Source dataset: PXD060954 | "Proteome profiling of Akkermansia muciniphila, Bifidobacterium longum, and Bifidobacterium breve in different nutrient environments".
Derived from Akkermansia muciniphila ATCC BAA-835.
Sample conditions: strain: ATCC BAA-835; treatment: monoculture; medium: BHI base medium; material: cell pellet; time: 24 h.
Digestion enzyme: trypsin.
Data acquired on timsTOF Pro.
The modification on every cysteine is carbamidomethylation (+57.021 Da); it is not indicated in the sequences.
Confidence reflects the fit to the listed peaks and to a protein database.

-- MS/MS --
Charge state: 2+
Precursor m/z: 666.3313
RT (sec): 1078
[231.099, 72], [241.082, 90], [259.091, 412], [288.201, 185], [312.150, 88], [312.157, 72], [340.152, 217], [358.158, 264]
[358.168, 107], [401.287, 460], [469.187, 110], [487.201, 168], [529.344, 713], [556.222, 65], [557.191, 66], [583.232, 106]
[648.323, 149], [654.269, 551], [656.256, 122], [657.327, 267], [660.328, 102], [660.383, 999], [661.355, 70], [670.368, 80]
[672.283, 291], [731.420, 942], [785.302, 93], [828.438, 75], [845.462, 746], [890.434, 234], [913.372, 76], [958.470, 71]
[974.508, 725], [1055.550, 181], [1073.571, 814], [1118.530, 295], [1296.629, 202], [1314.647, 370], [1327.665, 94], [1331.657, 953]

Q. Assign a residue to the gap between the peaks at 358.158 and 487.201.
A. Gap: 129.043 | Match: glutamate (E) | Residue mass: 129.043

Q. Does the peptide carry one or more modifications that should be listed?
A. Negative.

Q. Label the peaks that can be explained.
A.
288.201,y2
401.287,y3
529.344,y4
660.383,y5
731.420,y6
845.462,y7
974.508,y8
1073.571,y9
259.091,b2
358.158,b3
487.201,b4
672.283,b6
828.438,y7-NH3
241.082,b2-H2O
340.152,b3-H2O
469.187,b4-H2O
583.232,b5-H2O
654.269,b6-H2O
913.372,b8-H2O
231.099,a2
657.327,prec-H2O²⁺
1331.657,prec

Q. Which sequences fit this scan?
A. {"EEVENAMQILR": "99%"}

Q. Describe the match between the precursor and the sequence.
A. m/z (calc) = 666.3348; error = -5.3 ppm.

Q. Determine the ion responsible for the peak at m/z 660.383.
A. m/z 660.383 represents y5, namely the last 5 residues (MQILR), charge 1+.

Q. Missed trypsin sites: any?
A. No, none.

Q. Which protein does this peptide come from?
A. Small ribosomal subunit biogenesis GTPase RsgA (rsgA, B2UNU0), residues 160 to 170.